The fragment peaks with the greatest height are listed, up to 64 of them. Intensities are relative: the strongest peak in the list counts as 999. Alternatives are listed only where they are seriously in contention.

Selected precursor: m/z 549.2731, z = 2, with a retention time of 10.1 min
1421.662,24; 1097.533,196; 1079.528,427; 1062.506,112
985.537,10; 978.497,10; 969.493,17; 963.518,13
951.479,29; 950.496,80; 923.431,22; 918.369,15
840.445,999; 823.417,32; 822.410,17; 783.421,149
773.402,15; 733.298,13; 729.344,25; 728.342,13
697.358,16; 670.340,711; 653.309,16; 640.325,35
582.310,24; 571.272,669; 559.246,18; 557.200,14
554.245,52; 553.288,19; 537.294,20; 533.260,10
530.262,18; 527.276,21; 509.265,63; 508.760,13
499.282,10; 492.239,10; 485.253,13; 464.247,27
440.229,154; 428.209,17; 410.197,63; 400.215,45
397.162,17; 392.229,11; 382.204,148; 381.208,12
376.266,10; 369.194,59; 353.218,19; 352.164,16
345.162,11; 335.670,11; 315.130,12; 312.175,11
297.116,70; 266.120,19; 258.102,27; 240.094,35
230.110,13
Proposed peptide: EQGLVMAGHR
Est. probability: 99%
Other candidates: -
PTMs: none
Monoisotopic mass: 1096.5448 Da
Mass error: -11.9 ppm
Share of listed intensity explained: 70%
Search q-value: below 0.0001
Protein match: Translocon Sec61/SecY plug domain-containing protein (PDIGIT_LOCUS14175, A0A9W4XZ04)
Position in protein: 396-405
Fragment matches: 840.445 = y8, 670.340 = y6, 571.272 = y5, 440.229 = y4, 783.421 = y7, 297.116 = b3-H2O, 410.197 = b4-H2O, 509.265 = b5-H2O, 369.194 = y3, 554.245 = y5-NH3, 400.215 = a4, 240.094 = b2-H2O, 823.417 = y8-NH3, 951.479 = y9-NH3, 258.102 = b2, 729.344 = b7, 923.431 = b9, 527.276 = b5, 266.120 = int AGH, 428.209 = b4, 397.162 = int MAGH, 653.309 = y6-NH3, 352.164 = y3-NH3, 230.110 = a2, 315.130 = b3, 312.175 = y2, 335.670 = y6++, 499.282 = a5

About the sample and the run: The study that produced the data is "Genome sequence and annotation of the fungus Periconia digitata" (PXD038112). Species of origin: Periconia digitata. The sample: strain: Y3 (CNCM I-4278); material: mycelium. Proteins were subjected to digestion with trypsin. Spectrometer: timsTOF Pro.